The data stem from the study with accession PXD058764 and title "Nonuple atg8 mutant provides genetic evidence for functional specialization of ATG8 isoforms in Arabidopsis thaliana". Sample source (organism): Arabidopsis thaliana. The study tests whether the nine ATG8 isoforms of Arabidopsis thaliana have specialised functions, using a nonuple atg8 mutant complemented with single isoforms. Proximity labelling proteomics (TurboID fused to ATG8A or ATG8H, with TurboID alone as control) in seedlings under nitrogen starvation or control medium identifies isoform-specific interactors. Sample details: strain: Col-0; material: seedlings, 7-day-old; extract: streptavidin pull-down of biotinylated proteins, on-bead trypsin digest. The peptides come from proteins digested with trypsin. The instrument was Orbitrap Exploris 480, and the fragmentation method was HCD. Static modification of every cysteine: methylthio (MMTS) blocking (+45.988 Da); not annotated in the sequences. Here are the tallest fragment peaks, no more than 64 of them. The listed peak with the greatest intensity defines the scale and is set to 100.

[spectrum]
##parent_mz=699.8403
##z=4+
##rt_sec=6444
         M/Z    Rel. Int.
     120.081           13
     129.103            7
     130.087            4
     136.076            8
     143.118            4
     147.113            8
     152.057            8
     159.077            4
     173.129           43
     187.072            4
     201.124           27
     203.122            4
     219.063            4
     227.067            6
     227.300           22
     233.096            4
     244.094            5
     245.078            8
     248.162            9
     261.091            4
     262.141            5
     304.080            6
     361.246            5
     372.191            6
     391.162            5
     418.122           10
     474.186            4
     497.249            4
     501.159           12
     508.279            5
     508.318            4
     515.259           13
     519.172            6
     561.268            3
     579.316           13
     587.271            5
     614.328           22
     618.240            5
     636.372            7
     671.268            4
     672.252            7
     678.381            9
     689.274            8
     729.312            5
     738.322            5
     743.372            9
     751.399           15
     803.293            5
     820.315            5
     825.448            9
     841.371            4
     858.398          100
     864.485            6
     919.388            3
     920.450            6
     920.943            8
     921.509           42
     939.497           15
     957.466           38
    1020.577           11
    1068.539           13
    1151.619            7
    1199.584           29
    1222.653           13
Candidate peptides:
1. RQETVEDVPCGNTVAMVGLDQFITK (confidence 99%)
Molecular formula: C118H194N32O40S3 | Calculated monoisotopic mass: 2795.3292 Da | Mass error: +1.0 ppm | Share of listed intensity explained: 69% | Cleavages seen: 17 of 24 | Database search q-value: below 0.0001 | Protein match: Elongation factor 2 (LOS1, Q9ASR1) | Stretches of unproven order: R1-T4, P9-T13
Peak labels: 147.113 y1 | 248.162 y2 | 361.246 y3 | 508.318 y4 | 636.372 y5 | 751.399 y6 | 864.485 y7 | 921.509 y8 | 1020.577 y9 | 1151.619 y10 | 1222.653 y11 | 920.450 y17^2 | 515.259 b4 | 614.328 b5 | 743.372 b6 | 372.191 b6^2 | 858.398 b7 | 957.466 b8 | 738.322 b13^2 | 129.103 y1-H2O | 130.087 y1-NH3 | 497.249 b4-H2O | 841.371 b7-NH3 | 729.312 b13-H2O^2 | 173.129 int TV-CO | 201.124 int TV | 227.067 int ED-H2O | 244.094 int DQ | 245.078 int ED | 304.080 int PCG | 391.162 int DQF | 418.122 int PCGN | 519.172 int PCGNT | 618.240 int PCGNTV | 120.081 imm F | 920.943 y17^2 isotope